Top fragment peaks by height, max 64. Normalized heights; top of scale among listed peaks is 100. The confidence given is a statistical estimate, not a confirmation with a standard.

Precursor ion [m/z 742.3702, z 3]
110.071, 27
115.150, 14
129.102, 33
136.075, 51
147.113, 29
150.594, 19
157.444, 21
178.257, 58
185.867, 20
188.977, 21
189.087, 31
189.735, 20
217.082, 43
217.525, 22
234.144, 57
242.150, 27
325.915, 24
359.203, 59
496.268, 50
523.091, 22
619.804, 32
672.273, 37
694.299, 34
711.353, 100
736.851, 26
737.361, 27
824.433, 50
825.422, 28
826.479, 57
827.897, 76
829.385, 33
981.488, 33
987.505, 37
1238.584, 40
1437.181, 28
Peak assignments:
H immonium	110.071
Y immonium	136.075
a2	189.087
b2	217.082
int LQ	242.150
y3	359.203
y4	496.268
b11++	619.804
y6	711.353
y7	824.433
y14++	827.897
b9	981.488
y8	987.505
b11	1238.584
Match: SELQIHSSVQEYISQHPSR
Assignment confidence: high
Chemical formula: C95H149N29O33
Calculated monoisotopic mass: 2224.0873 Da
Precursor error: +0.7 ppm
Share of listed intensity explained: 51%
Bonds covered: 8 of 18
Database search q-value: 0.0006
Residues the ladder does not order: S1-E2, L3-I5, H6-V9, Q10-E11, S14-Q15, P17-R19

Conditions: Yeast (Saccharomyces cerevisiae) strains expressing HA-tagged Tom40 or a Tom40-18 variant were compared with a pdr5-deletion strain carrying the empty p426-ADH vector, four replicates each. The design likely probes proteins associated with the mitochondrial outer membrane translocase Tom40. Recorded for this sample: organism: Saccharomyces cerevisiae. Proteins were cut into peptides with trypsin. Spectra were acquired by HCD fragmentation.